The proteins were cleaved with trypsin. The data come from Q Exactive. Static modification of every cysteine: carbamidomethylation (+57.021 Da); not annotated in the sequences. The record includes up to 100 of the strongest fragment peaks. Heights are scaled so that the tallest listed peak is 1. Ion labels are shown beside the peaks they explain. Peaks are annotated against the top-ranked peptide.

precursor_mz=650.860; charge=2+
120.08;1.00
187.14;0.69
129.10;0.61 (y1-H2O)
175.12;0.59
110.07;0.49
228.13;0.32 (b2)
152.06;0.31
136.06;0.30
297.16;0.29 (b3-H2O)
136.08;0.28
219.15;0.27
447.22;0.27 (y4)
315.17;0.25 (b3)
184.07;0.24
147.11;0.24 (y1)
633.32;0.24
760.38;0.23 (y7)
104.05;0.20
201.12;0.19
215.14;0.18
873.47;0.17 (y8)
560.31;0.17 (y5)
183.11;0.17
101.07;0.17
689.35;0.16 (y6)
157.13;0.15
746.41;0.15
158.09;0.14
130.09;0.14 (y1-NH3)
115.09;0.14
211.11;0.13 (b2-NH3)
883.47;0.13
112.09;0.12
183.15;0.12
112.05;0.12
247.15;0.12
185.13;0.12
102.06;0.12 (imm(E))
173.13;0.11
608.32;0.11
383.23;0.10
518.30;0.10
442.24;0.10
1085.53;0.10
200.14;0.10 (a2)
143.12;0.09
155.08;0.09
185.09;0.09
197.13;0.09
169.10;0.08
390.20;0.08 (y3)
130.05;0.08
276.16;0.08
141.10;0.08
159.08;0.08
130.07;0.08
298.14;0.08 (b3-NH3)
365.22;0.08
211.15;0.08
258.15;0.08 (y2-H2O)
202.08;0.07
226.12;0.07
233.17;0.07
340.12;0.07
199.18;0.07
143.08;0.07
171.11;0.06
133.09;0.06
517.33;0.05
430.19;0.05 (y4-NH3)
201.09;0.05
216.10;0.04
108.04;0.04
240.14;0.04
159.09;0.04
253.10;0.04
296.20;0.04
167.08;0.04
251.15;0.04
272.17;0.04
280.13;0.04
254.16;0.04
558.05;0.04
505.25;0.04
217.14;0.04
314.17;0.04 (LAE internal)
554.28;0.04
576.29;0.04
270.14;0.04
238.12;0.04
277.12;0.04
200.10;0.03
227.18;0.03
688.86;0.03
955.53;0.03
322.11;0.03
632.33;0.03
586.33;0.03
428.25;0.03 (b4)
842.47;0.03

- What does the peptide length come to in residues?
  Residue count: 12.

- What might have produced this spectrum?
  - LNSLLAEIGNEK (confidence 99%)

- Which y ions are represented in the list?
  y1, y3, y4, y5, y6, y7 and y8.

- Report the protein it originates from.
  Nucleolar protein 58 (nop-58, Q8X066), residues 73 to 84.

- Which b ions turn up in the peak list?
  b2, b3 and b4.